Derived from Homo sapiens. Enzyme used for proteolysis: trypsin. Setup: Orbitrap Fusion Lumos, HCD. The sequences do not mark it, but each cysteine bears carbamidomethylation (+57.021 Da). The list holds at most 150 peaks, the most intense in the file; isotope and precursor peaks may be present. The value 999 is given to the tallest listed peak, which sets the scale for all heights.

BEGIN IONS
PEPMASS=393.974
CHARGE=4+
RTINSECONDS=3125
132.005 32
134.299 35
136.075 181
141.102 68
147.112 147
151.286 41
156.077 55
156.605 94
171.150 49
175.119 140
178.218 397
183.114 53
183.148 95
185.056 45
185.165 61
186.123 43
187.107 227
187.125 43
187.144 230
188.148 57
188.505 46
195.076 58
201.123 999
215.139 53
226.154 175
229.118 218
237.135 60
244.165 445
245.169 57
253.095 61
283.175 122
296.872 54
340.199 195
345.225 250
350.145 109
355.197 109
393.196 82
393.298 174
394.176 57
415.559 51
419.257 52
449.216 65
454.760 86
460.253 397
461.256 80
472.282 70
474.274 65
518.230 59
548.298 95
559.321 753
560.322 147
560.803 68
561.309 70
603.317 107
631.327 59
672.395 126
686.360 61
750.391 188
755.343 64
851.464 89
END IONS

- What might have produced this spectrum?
  K[GG]PLPDHVSIVEPK (very high, 99%)

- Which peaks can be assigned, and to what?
  147.112 y1, 244.165 y2, 187.107 y3++, 472.282 y4, 672.395 y6, 454.760 y8++, 560.803 y10++, 340.199 b2, 226.154 y2-H2O, 355.197 y3-H2O, 245.169 y2 M+1, 561.309 y10++ M+1

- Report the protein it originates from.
  Small ribosomal subunit protein uS3 (RPS3, P23396), residues 202 to 214.

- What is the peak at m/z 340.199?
  The identity of the m/z 340.199 peak is b2: the first 2 residues (KP), charge 1+.

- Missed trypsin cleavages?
  Missed sites: 0.

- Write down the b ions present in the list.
  b2.